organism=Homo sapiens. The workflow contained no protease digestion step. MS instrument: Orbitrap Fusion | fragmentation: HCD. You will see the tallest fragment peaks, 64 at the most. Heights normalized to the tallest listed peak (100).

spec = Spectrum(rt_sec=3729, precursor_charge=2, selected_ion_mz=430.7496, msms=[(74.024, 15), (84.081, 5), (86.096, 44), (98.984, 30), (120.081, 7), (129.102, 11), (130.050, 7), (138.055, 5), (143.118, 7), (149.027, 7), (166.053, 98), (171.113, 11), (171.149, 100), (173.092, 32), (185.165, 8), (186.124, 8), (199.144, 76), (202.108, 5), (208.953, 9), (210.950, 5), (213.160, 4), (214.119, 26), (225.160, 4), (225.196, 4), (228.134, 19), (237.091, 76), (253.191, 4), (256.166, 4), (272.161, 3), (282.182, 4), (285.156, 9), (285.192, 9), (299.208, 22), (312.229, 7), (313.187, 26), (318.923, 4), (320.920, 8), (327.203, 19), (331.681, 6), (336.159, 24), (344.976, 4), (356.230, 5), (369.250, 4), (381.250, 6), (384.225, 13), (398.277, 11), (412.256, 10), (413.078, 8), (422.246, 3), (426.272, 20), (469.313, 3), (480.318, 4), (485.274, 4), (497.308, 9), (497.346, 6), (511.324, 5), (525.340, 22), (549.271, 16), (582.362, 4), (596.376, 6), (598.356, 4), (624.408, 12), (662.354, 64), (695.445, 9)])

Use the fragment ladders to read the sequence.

The precursor ion (m/z 430.7496, charge 2+) has a neutral mass of 859.485 Da.

Starting from water plus a proton (19.018), the y series reads from the C-terminus:
y1 166.053: +147.035 = M(+15.99)
y2 237.091: +71.038 = A
y3 336.159: +99.068 = V
y? 549.271: +213.112 = maybe G + R, or N + V; order not shown
y? 662.354: +113.083 = L/I
MH+ minus the last y ion: 198.14 = a mass that would fit V + V

The b-ion series, read from the N-terminus, with a start of 1.007 (one proton):
b2 199.144: +198.137 = a mass that would fit V + V
b3 312.229: +113.085 = L/I
b4 369.250: +57.021 = G
b5 426.272: +57.022 = G
b6 525.340: +99.068 = V
b7 624.408: +99.068 = V
b8 695.445: +71.037 = A
The whole peptide (MH+ - H2O) lies 147.04 above the last b ion, matching M(+15.99)

These singly charged ions give only part of the sequence: [198.137]LGGVVAM(ox). Each L may be isoleucine.

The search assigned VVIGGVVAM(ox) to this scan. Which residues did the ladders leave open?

Gap 198.137 -> VV (198.137)
The whole peptide comes to 859.484 Da, against 859.485 measured.

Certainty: firm
Fragment ions: 86.10 (imm L/I), 143.12 (internal-IG-CO), 166.05 (y1), 171.11 (internal-IG), 171.15 (a2), 173.09 (y2-CH4SO), 185.17 (internal-VI-CO), 199.14 (b2), 213.16 (internal-VI), 214.12 (internal-GGV), 228.13 (internal-IGG), 237.09 (y2), 256.17 (internal-GVV), 272.16 (y3-CH4SO), 312.23 (b3), 313.19 (internal-GGVV), 327.20 (internal-VIGG), 336.16 (y3), 369.25 (b4), 398.28 (a5), 426.27 (b5), 485.27 (y6-CH4SO), 497.35 (a6), 525.34 (b6), 549.27 (y6), 598.36 (y7-CH4SO), 624.41 (b7), 662.35 (y7), 695.45 (b8)